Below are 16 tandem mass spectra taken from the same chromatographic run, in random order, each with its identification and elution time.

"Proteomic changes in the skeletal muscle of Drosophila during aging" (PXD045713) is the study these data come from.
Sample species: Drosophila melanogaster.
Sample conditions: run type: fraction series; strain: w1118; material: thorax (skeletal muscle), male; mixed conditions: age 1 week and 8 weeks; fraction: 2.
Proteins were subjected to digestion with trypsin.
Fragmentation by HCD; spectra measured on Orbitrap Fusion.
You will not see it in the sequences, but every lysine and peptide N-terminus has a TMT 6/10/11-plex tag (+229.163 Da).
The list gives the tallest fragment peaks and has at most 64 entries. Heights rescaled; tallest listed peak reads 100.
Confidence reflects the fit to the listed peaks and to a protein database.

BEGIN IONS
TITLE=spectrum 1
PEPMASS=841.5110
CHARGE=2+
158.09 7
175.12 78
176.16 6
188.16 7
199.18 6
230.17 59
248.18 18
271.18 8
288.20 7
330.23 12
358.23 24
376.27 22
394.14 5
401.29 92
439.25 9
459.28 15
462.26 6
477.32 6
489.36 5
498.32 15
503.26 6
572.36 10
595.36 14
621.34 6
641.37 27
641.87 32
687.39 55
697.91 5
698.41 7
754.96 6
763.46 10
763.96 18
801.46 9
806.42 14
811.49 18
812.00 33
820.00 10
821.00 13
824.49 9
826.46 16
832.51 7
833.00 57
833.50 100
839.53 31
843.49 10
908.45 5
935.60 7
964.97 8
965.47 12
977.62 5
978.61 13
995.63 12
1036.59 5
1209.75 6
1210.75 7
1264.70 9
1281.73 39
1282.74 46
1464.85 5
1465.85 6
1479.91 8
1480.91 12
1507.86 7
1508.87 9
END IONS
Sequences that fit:
* QTLDRPLLDLLR, probability 99%
Peak labels: 158.09 [y1-NH3], 175.12 [y1], 230.17 [intact tag], 271.18 [y2-NH3], 288.20 [y2], 330.23 [a1], 358.23 [b1], 401.29 [y3], 439.25 [int PLLD], 459.28 [b2], 462.26 [b6-NH3++], 498.32 [y8++], 572.36 [b3], 641.37 [b9++], 641.87 [b9++ isotope], 687.39 [b4], 697.91 [b10++], 698.41 [b10++ isotope], 826.46 [b5-NH3], 832.51 [parent-H2O++], 833.00 [parent-NH3++], 833.50 [parent-NH3++ isotope], 839.53 [y7], 843.49 [b5], 977.62 [y8-H2O], 978.61 [y8-NH3], 995.63 [y8], 1036.59 [b7-NH3], 1264.70 [b9-NH3], 1281.73 [b9], 1282.74 [b9 isotope]
Recorded at 100.3 min

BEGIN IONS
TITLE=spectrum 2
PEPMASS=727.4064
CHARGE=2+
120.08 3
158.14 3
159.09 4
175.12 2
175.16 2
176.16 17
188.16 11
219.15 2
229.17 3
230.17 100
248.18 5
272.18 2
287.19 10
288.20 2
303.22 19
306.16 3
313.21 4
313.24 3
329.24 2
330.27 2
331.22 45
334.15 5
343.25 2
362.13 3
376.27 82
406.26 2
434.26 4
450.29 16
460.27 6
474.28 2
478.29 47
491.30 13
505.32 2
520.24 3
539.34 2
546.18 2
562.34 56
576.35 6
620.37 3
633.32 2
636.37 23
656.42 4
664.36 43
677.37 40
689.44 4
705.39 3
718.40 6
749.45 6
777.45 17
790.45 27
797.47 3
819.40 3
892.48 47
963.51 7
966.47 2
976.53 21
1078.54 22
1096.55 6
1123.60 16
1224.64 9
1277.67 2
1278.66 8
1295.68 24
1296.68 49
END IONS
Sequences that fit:
* TFWIDADK, probability 99%
Peak labels: 120.08 [immonium F], 159.09 [immonium W], 230.17 [intact tag], 303.22 [a1], 306.16 [int FW-CO], 331.22 [b1], 334.15 [int FW], 376.27 [y1], 450.29 [a2], 460.27 [b2-H2O], 474.28 [y2-NH3], 478.29 [b2], 491.30 [y2], 562.34 [y3], 636.37 [a3], 664.36 [b3], 677.37 [y4], 718.40 [parent-H2O++], 749.45 [a4], 777.45 [b4], 790.45 [y5], 892.48 [b5], 963.51 [b6], 976.53 [y6], 1078.54 [b7], 1123.60 [y7]
Recorded at 86.5 min

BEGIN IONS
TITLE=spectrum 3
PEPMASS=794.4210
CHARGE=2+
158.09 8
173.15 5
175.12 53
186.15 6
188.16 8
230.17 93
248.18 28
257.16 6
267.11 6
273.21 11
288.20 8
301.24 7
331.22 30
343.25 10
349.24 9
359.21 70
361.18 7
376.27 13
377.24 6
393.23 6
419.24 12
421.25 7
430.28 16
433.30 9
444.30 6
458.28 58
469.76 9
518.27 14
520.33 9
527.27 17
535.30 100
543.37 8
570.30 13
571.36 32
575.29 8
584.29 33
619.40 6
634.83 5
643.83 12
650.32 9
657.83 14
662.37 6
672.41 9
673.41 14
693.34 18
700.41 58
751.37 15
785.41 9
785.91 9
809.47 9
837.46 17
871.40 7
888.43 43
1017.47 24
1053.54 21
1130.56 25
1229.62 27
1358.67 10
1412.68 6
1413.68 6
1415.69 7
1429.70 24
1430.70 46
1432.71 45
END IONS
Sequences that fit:
* EVIEHTDNFVR, probability 99%
Peak labels: 158.09 [y1-NH3], 175.12 [y1], 230.17 [intact tag], 257.16 [y2-NH3], 267.11 [int EH], 331.22 [a1], 359.21 [b1], 419.24 [b5++], 421.25 [y3], 430.28 [a2], 458.28 [b2], 469.76 [b6++], 518.27 [y4-NH3], 527.27 [b7++], 535.30 [y4], 543.37 [a3], 571.36 [b3], 575.29 [b8-H2O++], 584.29 [b8++], 650.32 [y5], 657.83 [b9++], 672.41 [a4], 700.41 [b4], 751.37 [y6], 785.41 [parent-H2O++], 785.91 [parent-NH3++], 809.47 [a5], 837.46 [b5], 871.40 [y7-NH3], 888.43 [y7], 1017.47 [y8], 1053.54 [b7], 1130.56 [y9], 1229.62 [y10]
Recorded at 39.6 min

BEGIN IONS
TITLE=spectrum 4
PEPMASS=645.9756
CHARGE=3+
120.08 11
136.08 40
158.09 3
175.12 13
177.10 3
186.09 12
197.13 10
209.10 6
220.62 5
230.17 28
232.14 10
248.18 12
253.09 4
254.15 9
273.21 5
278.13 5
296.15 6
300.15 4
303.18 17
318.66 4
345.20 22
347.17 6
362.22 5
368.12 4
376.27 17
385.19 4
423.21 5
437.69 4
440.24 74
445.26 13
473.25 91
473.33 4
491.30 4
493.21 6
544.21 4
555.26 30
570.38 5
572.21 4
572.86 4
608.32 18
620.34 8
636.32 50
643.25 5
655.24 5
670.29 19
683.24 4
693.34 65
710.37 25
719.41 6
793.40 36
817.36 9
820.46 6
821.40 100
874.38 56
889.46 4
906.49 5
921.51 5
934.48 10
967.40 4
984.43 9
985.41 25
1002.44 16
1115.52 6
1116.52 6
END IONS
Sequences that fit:
* DQYGQIQGFDDHAGR, probability 99%
Peak labels: 120.08 [immonium F], 136.08 [immonium Y], 158.09 [y1-NH3], 175.12 [y1], 186.09 [int GQ], 209.10 [int HA], 220.62 [y4++], 230.17 [intact tag], 232.14 [y2], 253.09 [int DH], 278.13 [y5++], 303.18 [y3], 345.20 [b1], 368.12 [int DDH], 423.21 [y4-NH3], 437.69 [y8++], 440.24 [y4], 445.26 [a2], 473.25 [b2], 493.21 [y9-NH3++], 555.26 [y5], 608.32 [a3], 636.32 [b3], 670.29 [y6], 693.34 [b4], 793.40 [a5], 817.36 [y7], 821.40 [b5], 874.38 [y8], 906.49 [a6], 934.48 [b6], 984.43 [y9-H2O], 985.41 [y9-NH3], 1002.44 [y9], 1115.52 [y10], 1116.52 [y10 isotope]
Recorded at 37.6 min

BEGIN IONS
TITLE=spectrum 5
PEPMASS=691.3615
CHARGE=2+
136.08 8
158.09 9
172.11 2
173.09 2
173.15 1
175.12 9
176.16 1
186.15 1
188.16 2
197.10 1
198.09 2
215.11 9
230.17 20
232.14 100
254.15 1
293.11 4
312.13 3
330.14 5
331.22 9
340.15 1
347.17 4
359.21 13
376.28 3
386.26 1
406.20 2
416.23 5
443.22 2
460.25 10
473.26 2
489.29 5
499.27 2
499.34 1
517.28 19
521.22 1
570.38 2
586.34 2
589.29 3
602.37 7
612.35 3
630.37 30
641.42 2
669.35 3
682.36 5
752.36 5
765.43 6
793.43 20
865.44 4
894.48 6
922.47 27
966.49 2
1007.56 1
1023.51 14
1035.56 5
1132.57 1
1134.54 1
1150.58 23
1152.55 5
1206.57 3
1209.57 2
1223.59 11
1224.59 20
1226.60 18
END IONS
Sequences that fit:
* EGTLYELDGR, probability 99%
Peak labels: 136.08 [immonium Y], 158.09 [y1-NH3], 175.12 [y1], 215.11 [y2-NH3], 230.17 [intact tag], 232.14 [y2], 293.11 [int YE], 330.14 [y3-NH3], 331.22 [a1], 347.17 [y3], 359.21 [b1], 406.20 [int LYE], 416.23 [b2], 443.22 [y4-NH3], 460.25 [y4], 489.29 [a3], 499.27 [b3-H2O], 517.28 [b3], 521.22 [int YELD], 589.29 [y5], 602.37 [a4], 612.35 [b4-H2O], 630.37 [b4], 682.36 [parent-H2O++], 752.36 [y6], 765.43 [a5], 793.43 [b5], 865.44 [y7], 894.48 [a6], 922.47 [b6], 966.49 [y8], 1007.56 [a7], 1023.51 [y9], 1035.56 [b7], 1132.57 [b8-H2O], 1150.58 [b8]
Recorded at 49.8 min

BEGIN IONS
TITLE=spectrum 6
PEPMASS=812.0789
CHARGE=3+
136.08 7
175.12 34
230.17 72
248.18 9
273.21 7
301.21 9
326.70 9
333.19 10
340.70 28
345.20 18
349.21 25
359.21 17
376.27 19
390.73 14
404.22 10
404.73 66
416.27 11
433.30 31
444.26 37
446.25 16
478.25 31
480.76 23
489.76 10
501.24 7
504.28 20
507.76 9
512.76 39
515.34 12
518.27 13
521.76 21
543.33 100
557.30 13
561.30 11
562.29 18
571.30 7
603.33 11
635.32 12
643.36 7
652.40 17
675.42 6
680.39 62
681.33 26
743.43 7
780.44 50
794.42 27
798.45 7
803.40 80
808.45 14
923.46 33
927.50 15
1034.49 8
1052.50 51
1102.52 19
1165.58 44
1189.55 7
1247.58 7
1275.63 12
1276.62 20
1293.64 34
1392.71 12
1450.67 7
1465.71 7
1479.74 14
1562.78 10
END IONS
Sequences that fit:
* DVVHQM[+15.9949]SVQLEELYNGATR, probability 99%
Peak labels: 136.08 [immonium Y], 175.12 [y1], 230.17 [intact tag], 340.70 [b4++], 345.20 [b1], 404.22 [y4], 404.73 [b5++], 416.27 [a2], 444.26 [b2], 478.25 [b6++], 501.24 [y5-NH3], 512.76 [b7-H2O++], 515.34 [a3], 518.27 [y5], 521.76 [b7++], 543.33 [b3], 562.29 [b8-H2O++], 571.30 [b8++], 635.32 [b9++], 652.40 [a4], 680.39 [b4], 681.33 [y6], 794.42 [y7], 808.45 [b5], 923.46 [y8], 1034.49 [y9-H2O], 1052.50 [y9], 1165.58 [y10], 1275.63 [y11-H2O], 1276.62 [y11-NH3], 1293.64 [y11], 1392.71 [y12], 1479.74 [y13], 1562.78 [y14-CH4SO]
Recorded at 69.2 min

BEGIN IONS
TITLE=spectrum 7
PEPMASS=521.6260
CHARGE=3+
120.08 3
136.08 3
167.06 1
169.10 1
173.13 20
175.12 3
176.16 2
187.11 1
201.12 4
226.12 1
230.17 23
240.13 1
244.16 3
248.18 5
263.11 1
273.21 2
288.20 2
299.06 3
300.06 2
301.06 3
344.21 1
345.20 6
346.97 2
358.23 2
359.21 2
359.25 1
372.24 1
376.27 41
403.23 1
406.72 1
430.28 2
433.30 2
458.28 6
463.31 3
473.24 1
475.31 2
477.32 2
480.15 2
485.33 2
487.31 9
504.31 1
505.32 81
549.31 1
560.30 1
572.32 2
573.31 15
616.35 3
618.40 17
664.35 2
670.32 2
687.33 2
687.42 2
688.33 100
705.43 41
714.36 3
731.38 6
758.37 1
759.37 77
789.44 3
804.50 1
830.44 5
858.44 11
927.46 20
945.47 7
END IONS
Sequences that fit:
* DLDDAVSIEK, probability 99%
Peak labels: 169.10 [int VS-H2O], 173.13 [int SI-CO], 187.11 [int VS], 201.12 [int SI], 230.17 [intact tag], 244.16 [y2-H2O++], 344.21 [y4-H2O++], 345.20 [b1], 359.25 [y1-NH3], 376.27 [y1], 430.28 [a2], 458.28 [b2], 487.31 [y2-H2O], 505.32 [y2], 573.31 [b3], 618.40 [y3], 670.32 [b4-H2O], 687.42 [y4-H2O], 688.33 [b4], 705.43 [y4], 731.38 [a5], 759.37 [b5], 804.50 [y5], 830.44 [a6], 858.44 [b6], 927.46 [b7-H2O], 945.47 [b7]
Recorded at 65.0 min

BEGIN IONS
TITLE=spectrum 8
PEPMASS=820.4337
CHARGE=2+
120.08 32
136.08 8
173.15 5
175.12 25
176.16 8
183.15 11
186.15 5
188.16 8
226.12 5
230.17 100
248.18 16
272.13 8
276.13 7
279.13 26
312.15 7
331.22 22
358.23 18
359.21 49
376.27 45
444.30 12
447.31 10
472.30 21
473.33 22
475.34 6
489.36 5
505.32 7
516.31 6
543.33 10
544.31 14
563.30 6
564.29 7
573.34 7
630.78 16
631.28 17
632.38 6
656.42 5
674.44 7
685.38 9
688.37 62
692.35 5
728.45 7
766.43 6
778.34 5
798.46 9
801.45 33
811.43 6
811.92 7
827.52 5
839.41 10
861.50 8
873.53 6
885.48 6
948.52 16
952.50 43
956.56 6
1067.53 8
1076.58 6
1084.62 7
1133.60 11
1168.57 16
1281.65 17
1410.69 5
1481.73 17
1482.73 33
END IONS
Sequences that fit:
* EITDIFQGFANR, probability 99%
Peak labels: 120.08 [immonium F], 175.12 [y1], 230.17 [intact tag], 272.13 [y2-NH3], 276.13 [int FQ], 331.22 [a1], 359.21 [b1], 444.30 [a2], 472.30 [b2], 564.29 [y5], 573.34 [b3], 688.37 [b4], 692.35 [y6], 801.45 [b5], 811.43 [parent-H2O++], 811.92 [parent-NH3++], 839.41 [y7], 948.52 [b6], 952.50 [y8], 1067.53 [y9], 1076.58 [b7], 1133.60 [b8], 1168.57 [y10], 1281.65 [y11]
Recorded at 109.0 min

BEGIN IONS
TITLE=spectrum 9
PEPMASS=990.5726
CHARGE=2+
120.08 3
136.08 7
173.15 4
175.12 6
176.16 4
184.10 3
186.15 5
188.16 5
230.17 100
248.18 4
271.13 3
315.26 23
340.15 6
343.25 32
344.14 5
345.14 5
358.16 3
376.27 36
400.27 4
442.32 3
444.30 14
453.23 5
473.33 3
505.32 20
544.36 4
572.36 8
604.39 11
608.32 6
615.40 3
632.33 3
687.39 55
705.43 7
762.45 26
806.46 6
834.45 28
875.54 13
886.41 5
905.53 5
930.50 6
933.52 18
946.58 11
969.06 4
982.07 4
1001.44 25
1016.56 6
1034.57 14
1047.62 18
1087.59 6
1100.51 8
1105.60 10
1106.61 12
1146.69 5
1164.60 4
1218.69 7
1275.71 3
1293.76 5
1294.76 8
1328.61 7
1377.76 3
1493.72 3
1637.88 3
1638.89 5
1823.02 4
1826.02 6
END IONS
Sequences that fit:
* ITQDFVTALGTVEK, probability 99%
Peak labels: 120.08 [immonium F], 230.17 [intact tag], 315.26 [a1], 343.25 [b1], 345.14 [int TQD], 376.27 [y1], 444.30 [b2], 505.32 [y2], 544.36 [a3], 572.36 [b3], 604.39 [y3], 687.39 [b4], 705.43 [y4], 762.45 [y5], 806.46 [a5], 834.45 [b5], 875.54 [y6], 905.53 [a6], 933.52 [b6], 946.58 [y7], 982.07 [parent-NH3++], 1016.56 [b7-H2O], 1034.57 [b7], 1047.62 [y8], 1087.59 [b8-H2O], 1105.60 [b8], 1106.61 [b8 isotope], 1146.69 [y9], 1218.69 [b9], 1275.71 [b10], 1293.76 [y10], 1637.88 [y13], 1638.89 [y13 isotope]
Recorded at 116.9 min

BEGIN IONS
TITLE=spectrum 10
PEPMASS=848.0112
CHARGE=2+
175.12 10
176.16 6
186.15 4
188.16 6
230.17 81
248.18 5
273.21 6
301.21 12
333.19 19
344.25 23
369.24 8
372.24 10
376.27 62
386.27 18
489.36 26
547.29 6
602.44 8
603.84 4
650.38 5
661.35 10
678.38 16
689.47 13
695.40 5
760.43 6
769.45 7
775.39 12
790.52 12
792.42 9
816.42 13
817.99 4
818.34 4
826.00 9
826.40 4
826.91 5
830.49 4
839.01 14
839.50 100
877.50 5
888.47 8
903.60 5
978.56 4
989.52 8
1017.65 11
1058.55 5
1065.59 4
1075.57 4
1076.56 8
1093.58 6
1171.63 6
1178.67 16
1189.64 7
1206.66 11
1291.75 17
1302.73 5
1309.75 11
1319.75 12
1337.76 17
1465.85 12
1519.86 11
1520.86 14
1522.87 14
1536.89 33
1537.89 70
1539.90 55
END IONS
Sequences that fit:
* RYENLTSIIK, probability 99%
Peak labels: 230.17 [intact tag], 376.27 [y1], 386.27 [b1], 489.36 [y2], 547.29 [b7++], 602.44 [y3], 603.84 [b8++], 650.38 [a3], 661.35 [b3-NH3], 678.38 [b3], 689.47 [y4], 775.39 [b4-NH3], 790.52 [y5], 792.42 [b4], 839.01 [parent-H2O++], 839.50 [parent-NH3++], 888.47 [b5-NH3], 903.60 [y6], 989.52 [b6-NH3], 1017.65 [y7], 1065.59 [a7], 1075.57 [b7-H2O], 1076.56 [b7-NH3], 1093.58 [b7], 1178.67 [a8], 1189.64 [b8-NH3], 1206.66 [b8], 1291.75 [a9], 1302.73 [b9-NH3], 1309.75 [y9], 1319.75 [b9]
Recorded at 68.8 min

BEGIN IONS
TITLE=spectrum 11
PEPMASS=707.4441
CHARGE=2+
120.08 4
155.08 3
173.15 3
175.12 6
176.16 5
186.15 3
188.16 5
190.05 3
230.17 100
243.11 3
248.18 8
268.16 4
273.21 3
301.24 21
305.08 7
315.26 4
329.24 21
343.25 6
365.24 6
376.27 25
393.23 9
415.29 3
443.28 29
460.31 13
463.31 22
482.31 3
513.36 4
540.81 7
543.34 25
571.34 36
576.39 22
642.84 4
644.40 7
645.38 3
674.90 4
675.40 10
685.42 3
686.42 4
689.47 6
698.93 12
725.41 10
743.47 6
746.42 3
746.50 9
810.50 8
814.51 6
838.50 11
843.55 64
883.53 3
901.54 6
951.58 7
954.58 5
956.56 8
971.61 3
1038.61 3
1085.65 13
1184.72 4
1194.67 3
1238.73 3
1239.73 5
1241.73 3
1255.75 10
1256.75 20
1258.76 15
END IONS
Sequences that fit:
* VNQPGILSK, probability 99%
Peak labels: 155.08 [int PG], 230.17 [intact tag], 243.11 [int NQ], 268.16 [int PGI], 301.24 [a1], 329.24 [b1], 365.24 [y5-NH3++], 376.27 [y1], 415.29 [a2], 443.28 [b2], 463.31 [y2], 543.34 [a3], 571.34 [b3], 576.39 [y3], 689.47 [y4], 698.93 [parent-NH3++], 725.41 [b5], 746.50 [y5], 810.50 [a6], 838.50 [b6], 843.55 [y6], 951.58 [b7], 954.58 [y7-NH3], 971.61 [y7], 1038.61 [b8], 1085.65 [y8]
Recorded at 58.2 min

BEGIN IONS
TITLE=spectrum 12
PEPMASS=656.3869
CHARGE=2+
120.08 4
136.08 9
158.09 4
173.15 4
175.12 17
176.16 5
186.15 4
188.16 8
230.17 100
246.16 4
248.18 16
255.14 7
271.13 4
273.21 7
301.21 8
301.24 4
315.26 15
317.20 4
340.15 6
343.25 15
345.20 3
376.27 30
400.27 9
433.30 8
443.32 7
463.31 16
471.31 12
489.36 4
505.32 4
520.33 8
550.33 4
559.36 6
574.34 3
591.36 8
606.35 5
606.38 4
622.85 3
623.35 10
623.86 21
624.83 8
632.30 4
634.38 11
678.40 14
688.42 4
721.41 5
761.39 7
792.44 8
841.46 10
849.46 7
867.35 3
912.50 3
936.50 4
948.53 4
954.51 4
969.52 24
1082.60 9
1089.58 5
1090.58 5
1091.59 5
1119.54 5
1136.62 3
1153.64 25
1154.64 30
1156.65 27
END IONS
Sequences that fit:
* IGAYSQSK, probability 99%
Peak labels: 136.08 [immonium Y], 230.17 [intact tag], 315.26 [a1], 343.25 [b1], 376.27 [y1], 400.27 [b2], 443.32 [a3], 463.31 [y2], 471.31 [b3], 574.34 [y3-NH3], 591.36 [y3], 606.38 [a4], 634.38 [b4], 678.40 [y4], 721.41 [b5], 841.46 [y5], 849.46 [b6], 912.50 [y6], 936.50 [b7], 969.52 [y7]
Recorded at 38.2 min

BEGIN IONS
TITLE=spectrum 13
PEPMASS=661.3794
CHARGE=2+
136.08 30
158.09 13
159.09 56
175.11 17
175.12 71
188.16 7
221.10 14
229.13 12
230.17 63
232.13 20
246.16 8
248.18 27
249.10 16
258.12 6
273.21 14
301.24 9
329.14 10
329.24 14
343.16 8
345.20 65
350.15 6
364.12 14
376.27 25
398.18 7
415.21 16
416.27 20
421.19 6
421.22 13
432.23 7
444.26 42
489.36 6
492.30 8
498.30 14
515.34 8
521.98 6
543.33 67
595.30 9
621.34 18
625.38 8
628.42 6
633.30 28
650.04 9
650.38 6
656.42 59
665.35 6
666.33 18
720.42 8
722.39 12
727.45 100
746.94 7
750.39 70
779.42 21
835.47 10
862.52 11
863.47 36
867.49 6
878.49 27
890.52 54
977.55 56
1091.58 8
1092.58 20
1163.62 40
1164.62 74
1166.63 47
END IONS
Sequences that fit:
* DVVIAYWAR, probability 90%
Peak labels: 136.08 [immonium Y], 158.09 [y1-NH3], 159.09 [immonium W], 175.12 [y1], 229.13 [y2-NH3], 230.17 [intact tag], 246.16 [y2], 258.12 [int WA], 345.20 [b1], 350.15 [int YW], 415.21 [y3-NH3], 416.27 [a2], 421.19 [int AYW], 432.23 [y3], 444.26 [b2], 515.34 [a3], 543.33 [b3], 595.30 [y4], 628.42 [a4], 656.42 [b4], 666.33 [y5], 727.45 [b5], 779.42 [y6], 862.52 [a6], 878.49 [y7], 890.52 [b6], 977.55 [y8]
Recorded at 87.3 min

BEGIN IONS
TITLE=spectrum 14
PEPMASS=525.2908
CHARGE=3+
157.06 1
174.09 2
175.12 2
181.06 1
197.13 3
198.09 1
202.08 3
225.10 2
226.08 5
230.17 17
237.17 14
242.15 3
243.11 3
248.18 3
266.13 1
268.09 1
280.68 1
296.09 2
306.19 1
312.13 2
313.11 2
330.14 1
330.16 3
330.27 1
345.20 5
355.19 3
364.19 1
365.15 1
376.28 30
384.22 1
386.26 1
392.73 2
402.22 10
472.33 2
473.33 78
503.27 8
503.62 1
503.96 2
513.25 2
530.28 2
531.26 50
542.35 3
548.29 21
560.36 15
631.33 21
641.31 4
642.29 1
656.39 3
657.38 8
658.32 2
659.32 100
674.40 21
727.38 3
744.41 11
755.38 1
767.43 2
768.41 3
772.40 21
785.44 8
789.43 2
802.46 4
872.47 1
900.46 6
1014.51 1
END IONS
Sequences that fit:
* DGEQIQNSPK, probability 99%
Peak labels: 174.09 [int NS-CO], 202.08 [int NS], 230.17 [intact tag], 237.17 [y2++], 242.15 [int QI], 243.11 [int QN], 280.68 [y3++], 312.13 [int QNS-H2O], 330.14 [int QNS], 345.20 [b1], 376.28 [y1], 392.73 [y5-H2O++], 402.22 [b2], 473.33 [y2], 503.27 [a3], 513.25 [b3-H2O], 531.26 [b3], 542.35 [y3-H2O], 560.36 [y3], 631.33 [a4], 641.31 [b4-H2O], 642.29 [b4-NH3], 656.39 [y4-H2O], 657.38 [y4-NH3], 659.32 [b4], 674.40 [y4], 744.41 [a5], 755.38 [b5-NH3], 772.40 [b5], 785.44 [y5-NH3], 802.46 [y5], 872.47 [a6], 900.46 [b6], 1014.51 [b7]
Recorded at 30.3 min

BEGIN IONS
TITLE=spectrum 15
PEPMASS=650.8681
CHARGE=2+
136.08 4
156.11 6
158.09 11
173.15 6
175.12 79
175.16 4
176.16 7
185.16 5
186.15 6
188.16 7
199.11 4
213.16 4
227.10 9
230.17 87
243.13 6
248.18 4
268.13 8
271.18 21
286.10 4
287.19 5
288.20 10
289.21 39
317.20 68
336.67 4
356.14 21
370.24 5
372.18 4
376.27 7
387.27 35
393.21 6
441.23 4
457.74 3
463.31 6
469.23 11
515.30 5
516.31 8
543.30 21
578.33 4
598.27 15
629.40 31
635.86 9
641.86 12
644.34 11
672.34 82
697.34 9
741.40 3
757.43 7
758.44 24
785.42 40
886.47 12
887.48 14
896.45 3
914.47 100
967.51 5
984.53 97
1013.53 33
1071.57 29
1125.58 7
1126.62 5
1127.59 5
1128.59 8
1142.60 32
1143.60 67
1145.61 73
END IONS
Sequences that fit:
* SPEEIEVLR, probability 99%
Peak labels: 158.09 [y1-NH3], 175.12 [y1], 185.16 [int VL-CO], 199.11 [int PE-CO], 213.16 [int VL], 227.10 [int PE], 230.17 [intact tag], 243.13 [int EI], 271.18 [y2-NH3], 288.20 [y2], 289.21 [a1], 317.20 [b1], 356.14 [int PEE], 370.24 [y3-NH3], 372.18 [int EEI], 387.27 [y3], 469.23 [int PEEI], 515.30 [a3], 516.31 [y4], 543.30 [b3], 598.27 [int PEEIE], 629.40 [y5], 641.86 [parent-H2O++], 644.34 [a4], 672.34 [b4], 697.34 [int PEEIEV], 757.43 [a5], 758.44 [y6], 785.42 [b5], 886.47 [a6], 887.48 [y7], 896.45 [b6-H2O], 914.47 [b6], 967.51 [y8-NH3], 984.53 [y8], 1013.53 [b7], 1126.62 [b8]
Recorded at 56.9 min

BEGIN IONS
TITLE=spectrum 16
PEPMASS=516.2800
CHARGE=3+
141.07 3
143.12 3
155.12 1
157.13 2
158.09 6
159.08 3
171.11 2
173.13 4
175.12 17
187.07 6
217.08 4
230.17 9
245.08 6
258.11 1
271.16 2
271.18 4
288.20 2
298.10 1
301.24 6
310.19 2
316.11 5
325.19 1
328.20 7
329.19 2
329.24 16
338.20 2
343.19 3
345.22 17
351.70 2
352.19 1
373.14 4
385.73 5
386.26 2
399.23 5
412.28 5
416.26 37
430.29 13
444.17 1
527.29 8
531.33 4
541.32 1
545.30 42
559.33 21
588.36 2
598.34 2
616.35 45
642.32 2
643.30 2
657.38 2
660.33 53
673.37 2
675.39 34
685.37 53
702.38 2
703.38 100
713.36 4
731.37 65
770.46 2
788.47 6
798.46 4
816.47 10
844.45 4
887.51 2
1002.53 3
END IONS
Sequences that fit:
* VTEGSIADEAGLR, probability 99%
Peak labels: 143.12 [int GL-CO], 158.09 [y1-NH3], 159.08 [int EG-CO], 171.11 [int GL], 175.12 [y1], 187.07 [int EG], 217.08 [int DE-CO], 230.17 [intact tag], 245.08 [int DE], 258.11 [int EAG], 271.18 [y2-NH3], 288.20 [y2], 298.10 [int ADE-H2O], 301.24 [a1], 316.11 [int ADE], 328.20 [y3-NH3], 329.24 [b1], 345.22 [y3], 373.14 [int DEAG], 399.23 [y4-NH3], 412.28 [b2-H2O], 416.26 [y4], 430.29 [b2], 527.29 [y5-H2O], 531.33 [a3], 541.32 [b3-H2O], 545.30 [y5], 559.33 [b3], 588.36 [a4], 598.34 [b4-H2O], 616.35 [b4], 642.32 [y6-H2O], 643.30 [y6-NH3], 660.33 [y6], 675.39 [a5], 685.37 [b5-H2O], 703.38 [b5], 713.36 [y7-H2O], 731.37 [y7], 788.47 [a6], 798.46 [b6-H2O], 816.47 [b6], 844.45 [y8], 887.51 [b7], 1002.53 [b8]
Recorded at 50.9 min